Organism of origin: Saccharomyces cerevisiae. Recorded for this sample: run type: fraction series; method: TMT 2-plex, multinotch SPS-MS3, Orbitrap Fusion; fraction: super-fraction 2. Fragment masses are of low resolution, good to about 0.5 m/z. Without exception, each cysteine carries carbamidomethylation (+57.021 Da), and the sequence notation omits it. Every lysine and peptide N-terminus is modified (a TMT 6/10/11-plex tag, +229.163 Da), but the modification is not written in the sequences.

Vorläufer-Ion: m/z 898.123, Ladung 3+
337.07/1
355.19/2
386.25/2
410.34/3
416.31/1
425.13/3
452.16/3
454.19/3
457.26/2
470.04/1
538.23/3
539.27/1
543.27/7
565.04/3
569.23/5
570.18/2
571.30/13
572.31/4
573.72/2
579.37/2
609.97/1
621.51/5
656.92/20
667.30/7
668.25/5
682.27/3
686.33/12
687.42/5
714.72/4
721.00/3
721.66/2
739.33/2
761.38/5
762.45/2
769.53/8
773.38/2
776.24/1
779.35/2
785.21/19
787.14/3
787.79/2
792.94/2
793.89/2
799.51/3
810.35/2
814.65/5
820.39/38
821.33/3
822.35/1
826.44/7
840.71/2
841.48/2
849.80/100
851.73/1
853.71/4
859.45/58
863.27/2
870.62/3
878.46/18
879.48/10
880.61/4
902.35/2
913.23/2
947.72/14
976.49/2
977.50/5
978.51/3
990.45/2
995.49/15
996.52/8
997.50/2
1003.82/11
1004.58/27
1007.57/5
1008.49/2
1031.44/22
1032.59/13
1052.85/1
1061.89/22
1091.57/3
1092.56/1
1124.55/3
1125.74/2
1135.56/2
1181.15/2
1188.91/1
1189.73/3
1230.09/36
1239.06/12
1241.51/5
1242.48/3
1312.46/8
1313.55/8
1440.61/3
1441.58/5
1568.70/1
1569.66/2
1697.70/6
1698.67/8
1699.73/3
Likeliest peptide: not identified
Neutral mass: 2691.347 Da